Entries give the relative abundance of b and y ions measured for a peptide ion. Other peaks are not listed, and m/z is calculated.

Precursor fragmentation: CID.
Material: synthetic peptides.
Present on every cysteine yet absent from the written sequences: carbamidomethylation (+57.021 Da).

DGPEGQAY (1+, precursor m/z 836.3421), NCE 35
381.177 8 y3+
399.151 5 b4+
438.198 11 y4+
456.173 4 b5+
567.241 23 y5+
584.231 51 b6+
655.268 100 b7+
664.294 32 y6+
721.315 6 y7+

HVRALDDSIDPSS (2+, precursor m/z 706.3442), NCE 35
290.135 33 y3+
393.236 3 b3+
405.162 10 y4+
447.725 2 b8++
504.267 2 b9++
518.246 1 y5+
561.781 35 b10++
577.357 6 b5+
605.278 5 y6+
610.307 9 b11++
637.815 2 y12++
653.823 25 b12++
692.384 11 b6+
720.305 2 y7+
807.411 13 b7+
894.443 3 b8+
1007.527 22 b9+
1122.554 100 b10+
1175.554 5 y11+

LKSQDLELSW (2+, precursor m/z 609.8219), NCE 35
205.097 34 y1+
242.186 9 b2+
292.129 56 y2+
329.218 2 b3+
405.213 20 y3+
407.719 1 b7++
457.277 8 b4+
464.261 3 b8++
507.777 12 b9++
534.256 32 y4+
553.280 8 y9++
572.304 16 b5+
647.340 9 y5+
685.388 48 b6+
762.367 14 y6+
814.430 57 b7+
890.425 2 y7+
927.515 100 b8+
977.457 25 y8+
1014.547 99 b9+
1105.552 3 y9+

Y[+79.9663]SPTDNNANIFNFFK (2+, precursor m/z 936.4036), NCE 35
294.181 3 y2+
428.122 2 b3+
441.250 8 y3+
529.169 5 b4+
555.293 19 y4+
614.809 1 y10++
644.196 3 b5+
702.361 43 y5+
722.846 2 y12++
758.239 5 b6+
771.373 100 y13++
814.889 3 y14++
815.445 16 y6+
872.282 6 b7+
929.488 12 y7+
1000.525 11 y8+
1057.362 5 b9+
1114.568 10 y9+
1170.446 19 b10+
1228.611 14 y10+
1317.515 7 b11+
1343.638 13 y11+
1431.558 5 b12+
1444.686 1 y12+
1541.738 1 y13+
1578.626 4 b13+
1725.694 4 b14+